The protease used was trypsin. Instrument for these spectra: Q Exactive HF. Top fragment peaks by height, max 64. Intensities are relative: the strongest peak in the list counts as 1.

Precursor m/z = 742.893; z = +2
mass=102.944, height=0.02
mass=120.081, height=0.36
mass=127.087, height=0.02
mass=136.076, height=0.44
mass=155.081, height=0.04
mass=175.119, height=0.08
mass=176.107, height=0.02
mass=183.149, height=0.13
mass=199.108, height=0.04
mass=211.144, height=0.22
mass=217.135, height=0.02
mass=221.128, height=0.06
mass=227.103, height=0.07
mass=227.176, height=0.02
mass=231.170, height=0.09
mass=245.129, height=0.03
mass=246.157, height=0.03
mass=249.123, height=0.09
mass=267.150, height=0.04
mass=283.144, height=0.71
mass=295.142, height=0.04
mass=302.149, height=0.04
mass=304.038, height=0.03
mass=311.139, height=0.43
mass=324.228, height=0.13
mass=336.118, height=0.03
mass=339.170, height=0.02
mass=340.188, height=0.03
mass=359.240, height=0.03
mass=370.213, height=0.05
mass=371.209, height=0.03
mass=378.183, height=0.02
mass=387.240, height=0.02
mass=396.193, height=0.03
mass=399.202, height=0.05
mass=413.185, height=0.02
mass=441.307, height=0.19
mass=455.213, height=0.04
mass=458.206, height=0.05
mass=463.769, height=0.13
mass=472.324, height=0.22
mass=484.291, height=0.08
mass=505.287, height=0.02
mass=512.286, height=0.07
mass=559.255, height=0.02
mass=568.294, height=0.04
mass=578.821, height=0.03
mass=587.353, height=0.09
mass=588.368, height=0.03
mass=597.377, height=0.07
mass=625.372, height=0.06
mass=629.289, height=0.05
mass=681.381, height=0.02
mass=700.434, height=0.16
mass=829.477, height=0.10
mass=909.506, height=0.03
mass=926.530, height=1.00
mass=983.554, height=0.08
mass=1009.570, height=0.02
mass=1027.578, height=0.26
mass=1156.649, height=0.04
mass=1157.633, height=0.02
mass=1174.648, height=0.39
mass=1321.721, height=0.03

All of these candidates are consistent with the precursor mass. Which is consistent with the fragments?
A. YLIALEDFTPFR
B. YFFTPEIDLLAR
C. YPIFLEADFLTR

The peptide is YFFTPEIDLLAR (B). Matched fragment ions of the b and y series: 2 for A, 15 for B and 2 for C.

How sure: near certain
Marked peaks: 120.081 -> imm. F | 136.076 -> imm. Y | 175.119 -> y1 | 199.108 -> TP internal | 221.128 -> FT-CO internal | 227.103 -> PE internal | 227.176 -> LL internal | 246.157 -> y2 | 249.123 -> FT internal | 267.150 -> FF-CO internal | 283.144 -> a2 | 295.142 -> FF internal | 311.139 -> b2 | 340.188 -> PEI internal | 359.240 -> y3 | 378.183 -> FFT-H2O internal | 396.193 -> FFT internal | 455.213 -> PEID internal | 458.206 -> b3 | 463.769 -> y8^2 | 472.324 -> y4 | 505.287 -> y9-H2O^2 | 559.255 -> b4 | 568.294 -> PEIDL internal | 578.821 -> y10-H2O^2 | 587.353 -> y5 | 681.381 -> PEIDLL internal | 700.434 -> y6 | 829.477 -> y7 | 909.506 -> y8-NH3 | 926.530 -> y8 | 1009.570 -> y9-H2O | 1027.578 -> y9 | 1174.648 -> y10 | 1321.721 -> y11